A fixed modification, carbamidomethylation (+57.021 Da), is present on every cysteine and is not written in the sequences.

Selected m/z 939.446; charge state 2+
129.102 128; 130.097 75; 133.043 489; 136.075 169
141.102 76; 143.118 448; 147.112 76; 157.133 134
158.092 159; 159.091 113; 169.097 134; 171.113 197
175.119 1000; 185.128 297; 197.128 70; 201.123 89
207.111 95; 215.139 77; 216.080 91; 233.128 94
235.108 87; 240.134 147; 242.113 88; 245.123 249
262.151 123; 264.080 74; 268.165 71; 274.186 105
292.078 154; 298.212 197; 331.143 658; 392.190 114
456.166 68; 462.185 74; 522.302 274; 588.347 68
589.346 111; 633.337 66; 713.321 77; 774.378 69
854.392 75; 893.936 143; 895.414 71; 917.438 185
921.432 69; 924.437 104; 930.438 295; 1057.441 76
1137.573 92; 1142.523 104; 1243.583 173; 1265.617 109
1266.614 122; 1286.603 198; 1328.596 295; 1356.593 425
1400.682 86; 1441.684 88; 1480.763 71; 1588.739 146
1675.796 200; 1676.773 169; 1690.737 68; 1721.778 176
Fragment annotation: 175.119 is y1 +R | 262.151 is y2 +S | 522.302 is y4 +IF | 774.378 is y14++ | 854.392 is y15++ +C | 171.113 is b2 +AV | 331.143 is b3 +C | 462.185 is b4 +M | 1356.593 is b13 | 158.092 is y1-NH3 | 245.123 is y2-NH3 | 392.190 is y3-NH3 | 713.321 is y6-NH3 | 1286.603 is y12-NH3 | 1690.737 is y15-NH3 | 895.414 is y16-NH3++ | 143.118 is a2 | 1328.596 is a13 | 930.438 is prec-H2O++ | 157.133 is internal AI-CO | 185.128 is internal AI | 201.123 is internal IS | 207.111 is internal FS-CO | 235.108 is internal FS | 292.078 is internal CM | 133.043 is immonium C(cam)
Putative IDs:
#1 AVCMISNSTAIGEIFSR + a sodium ion in place of a proton (+21.982 Da) (site open): weak, 40%

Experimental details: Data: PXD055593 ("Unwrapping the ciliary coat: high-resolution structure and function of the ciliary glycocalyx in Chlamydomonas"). The sample is from Chlamydomonas reinhardtii. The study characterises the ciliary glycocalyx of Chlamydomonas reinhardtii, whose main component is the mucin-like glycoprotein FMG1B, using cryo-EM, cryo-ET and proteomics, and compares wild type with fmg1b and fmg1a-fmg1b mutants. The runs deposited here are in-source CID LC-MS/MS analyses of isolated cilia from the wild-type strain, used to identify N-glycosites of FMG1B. For digestion, trypsin was used. The mass spectrometer used was Q Exactive HF, with HCD as the fragmentation method.